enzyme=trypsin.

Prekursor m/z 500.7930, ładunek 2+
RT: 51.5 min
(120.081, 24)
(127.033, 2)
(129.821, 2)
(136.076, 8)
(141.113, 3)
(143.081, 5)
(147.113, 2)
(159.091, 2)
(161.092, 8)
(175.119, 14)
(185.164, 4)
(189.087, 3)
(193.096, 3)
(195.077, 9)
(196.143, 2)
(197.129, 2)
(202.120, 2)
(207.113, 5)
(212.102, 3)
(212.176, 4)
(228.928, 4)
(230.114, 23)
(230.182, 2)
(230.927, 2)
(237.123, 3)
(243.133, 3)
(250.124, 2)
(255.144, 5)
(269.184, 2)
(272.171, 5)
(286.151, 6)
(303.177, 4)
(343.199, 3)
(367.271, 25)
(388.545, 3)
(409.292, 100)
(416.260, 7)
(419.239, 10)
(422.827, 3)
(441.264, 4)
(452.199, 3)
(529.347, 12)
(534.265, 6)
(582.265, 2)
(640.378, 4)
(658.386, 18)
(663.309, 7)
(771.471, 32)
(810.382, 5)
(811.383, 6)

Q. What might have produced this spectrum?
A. TQLELLQR - very strong, 99%

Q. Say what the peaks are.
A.
* 771.471 = y6
* 230.114 = b2
* 658.386 = y5
* 175.119 = y1
* 529.347 = y4
* 416.260 = y3
* 286.151 = y2-NH3
* 640.378 = y5-H2O
* 303.177 = y2
* 441.264 = y7-H2O(2+)
* 343.199 = b3
* 212.102 = b2-H2O
* 202.120 = a2
Apparently also in the isolation window: TSFEDFPR (2+), giving b2 189.087, y2 272.171, y3 419.239, y4 534.265, y5 663.309, y6 810.382